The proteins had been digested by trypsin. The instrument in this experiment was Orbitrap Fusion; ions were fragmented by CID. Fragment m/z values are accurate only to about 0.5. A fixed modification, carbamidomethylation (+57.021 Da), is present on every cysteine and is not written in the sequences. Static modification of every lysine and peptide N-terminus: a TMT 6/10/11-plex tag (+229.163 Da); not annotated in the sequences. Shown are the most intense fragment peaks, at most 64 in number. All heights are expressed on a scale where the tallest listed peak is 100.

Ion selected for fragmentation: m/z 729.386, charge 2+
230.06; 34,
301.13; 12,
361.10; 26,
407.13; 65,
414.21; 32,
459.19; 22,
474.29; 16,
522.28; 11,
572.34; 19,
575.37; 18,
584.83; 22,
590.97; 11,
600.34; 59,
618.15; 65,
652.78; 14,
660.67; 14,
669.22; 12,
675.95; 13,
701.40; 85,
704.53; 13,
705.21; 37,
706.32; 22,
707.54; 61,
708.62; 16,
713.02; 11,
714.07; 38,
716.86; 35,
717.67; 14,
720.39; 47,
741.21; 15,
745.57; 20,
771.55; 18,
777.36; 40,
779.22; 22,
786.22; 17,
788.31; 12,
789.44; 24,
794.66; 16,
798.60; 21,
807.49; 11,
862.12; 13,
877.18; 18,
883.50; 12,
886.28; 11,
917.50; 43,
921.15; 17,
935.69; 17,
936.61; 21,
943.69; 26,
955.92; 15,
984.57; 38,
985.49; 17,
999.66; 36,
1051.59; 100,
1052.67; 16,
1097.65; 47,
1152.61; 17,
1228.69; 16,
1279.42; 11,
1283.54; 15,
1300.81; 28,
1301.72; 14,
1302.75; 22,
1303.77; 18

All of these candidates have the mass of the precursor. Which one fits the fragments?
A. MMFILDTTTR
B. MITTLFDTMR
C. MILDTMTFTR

Option B: MITTLFDTMR.

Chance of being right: 99%
Fragment assignments:
y3: 407.13
y4: 522.28
y5: 669.22
y7: 883.50
y8: 984.57
y9: 1097.65
b1: 361.10
b2: 474.29
b3: 575.37
b5: 789.44
b6: 936.61
b7: 1051.59
b8: 1152.61
b9: 1283.54
b5-H2O: 771.55
parent-H2O++: 720.39
y8 13C: 985.49
b7 13C: 1052.67